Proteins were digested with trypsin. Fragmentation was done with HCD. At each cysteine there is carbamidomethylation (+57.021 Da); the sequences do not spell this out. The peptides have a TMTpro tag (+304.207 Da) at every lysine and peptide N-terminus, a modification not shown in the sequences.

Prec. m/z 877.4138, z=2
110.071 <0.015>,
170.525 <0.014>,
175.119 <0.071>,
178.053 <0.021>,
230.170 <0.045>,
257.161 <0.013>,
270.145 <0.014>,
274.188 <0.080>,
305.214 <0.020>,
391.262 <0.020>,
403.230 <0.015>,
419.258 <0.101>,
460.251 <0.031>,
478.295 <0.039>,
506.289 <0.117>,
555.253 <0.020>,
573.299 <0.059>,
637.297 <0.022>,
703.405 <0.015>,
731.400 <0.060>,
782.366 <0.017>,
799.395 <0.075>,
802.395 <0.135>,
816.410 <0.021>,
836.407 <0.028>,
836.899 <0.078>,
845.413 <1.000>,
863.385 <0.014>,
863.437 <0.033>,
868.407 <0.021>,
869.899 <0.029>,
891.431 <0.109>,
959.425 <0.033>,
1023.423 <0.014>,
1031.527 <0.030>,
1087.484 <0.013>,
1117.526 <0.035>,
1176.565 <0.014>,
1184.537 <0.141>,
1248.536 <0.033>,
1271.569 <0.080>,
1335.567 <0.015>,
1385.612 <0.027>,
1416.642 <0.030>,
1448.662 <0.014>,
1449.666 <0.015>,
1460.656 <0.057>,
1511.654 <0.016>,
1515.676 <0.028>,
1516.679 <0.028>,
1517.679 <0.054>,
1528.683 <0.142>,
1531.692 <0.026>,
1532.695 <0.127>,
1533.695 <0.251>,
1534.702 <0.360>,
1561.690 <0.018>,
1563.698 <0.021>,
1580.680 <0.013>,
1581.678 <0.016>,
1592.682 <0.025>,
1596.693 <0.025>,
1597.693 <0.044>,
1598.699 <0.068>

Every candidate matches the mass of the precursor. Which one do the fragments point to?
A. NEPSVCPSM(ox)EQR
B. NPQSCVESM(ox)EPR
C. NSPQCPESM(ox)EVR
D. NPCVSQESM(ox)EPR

C

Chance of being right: 99%
Fragment ions: y1 = 175.119 | y2-NH3 = 257.161 | y2 = 274.188 | intact tag = 305.214 | a1 = 391.262 | y3 = 403.230 | b1 = 419.258 | a2 = 478.295 | b2 = 506.289 | y5-CH4SO = 573.299 | y5 = 637.297 | a4 = 703.405 | b4 = 731.400 | y7-CH4SO = 799.395 | precursor-CH4SO++ = 845.413 | y7 = 863.385 | a5 = 863.437 | precursor-H2O++ = 868.407 | b5 = 891.431 | y8-CH4SO = 959.425 | y8 = 1023.423 | y9-CH4SO = 1087.484 | b7 = 1117.526 | y10-CH4SO = 1184.537 | y10 = 1248.536 | y11-CH4SO = 1271.569 | y11 = 1335.567 | b10-CH4SO = 1416.642 | b11-H2O = 1561.690